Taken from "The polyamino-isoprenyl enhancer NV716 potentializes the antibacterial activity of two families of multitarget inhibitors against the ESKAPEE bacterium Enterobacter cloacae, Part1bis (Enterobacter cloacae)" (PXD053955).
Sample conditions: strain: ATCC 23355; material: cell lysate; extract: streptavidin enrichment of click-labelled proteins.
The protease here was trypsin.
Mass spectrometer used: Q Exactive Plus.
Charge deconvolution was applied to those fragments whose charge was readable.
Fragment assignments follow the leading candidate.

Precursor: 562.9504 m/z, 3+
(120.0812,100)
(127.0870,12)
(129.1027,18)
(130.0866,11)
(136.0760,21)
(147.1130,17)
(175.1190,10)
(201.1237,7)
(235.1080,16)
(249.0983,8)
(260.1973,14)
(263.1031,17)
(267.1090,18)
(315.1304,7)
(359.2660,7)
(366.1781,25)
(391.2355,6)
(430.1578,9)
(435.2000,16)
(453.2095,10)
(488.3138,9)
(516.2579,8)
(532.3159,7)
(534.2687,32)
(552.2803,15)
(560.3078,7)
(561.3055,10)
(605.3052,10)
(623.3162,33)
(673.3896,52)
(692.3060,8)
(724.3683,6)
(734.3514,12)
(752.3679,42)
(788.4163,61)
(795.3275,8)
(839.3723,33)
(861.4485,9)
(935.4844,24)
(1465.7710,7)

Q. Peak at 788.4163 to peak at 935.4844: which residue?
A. The residue matching the gap of 147.0681 is phenylalanine (F), residue mass 147.0684.

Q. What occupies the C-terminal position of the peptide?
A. K, lysine.

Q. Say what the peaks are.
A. 147.1130 [y1], 260.1973 [y2], 359.2660 [y3], 488.3138 [y4], 673.3896 [y6], 788.4163 [y7], 935.4844 [y8], 267.1090 [b2], 366.1781 [b3], 453.2095 [b4], 552.2803 [b5], 623.3162 [b6], 129.1027 [y1-H2O], 130.0866 [y1-NH3], 249.0983 [b2-H2O], 435.2000 [b4-H2O], 534.2687 [b5-H2O], 605.3052 [b6-H2O], 734.3514 [b7-H2O], 235.1080 [int. FD-CO], 263.1031 [int. FD], 315.1304 [int. GQE], 430.1578 [int. DGQE], 120.0812 [imm. F]

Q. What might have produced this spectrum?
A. EHVSVAEFDGQEVLK (prob. 99%)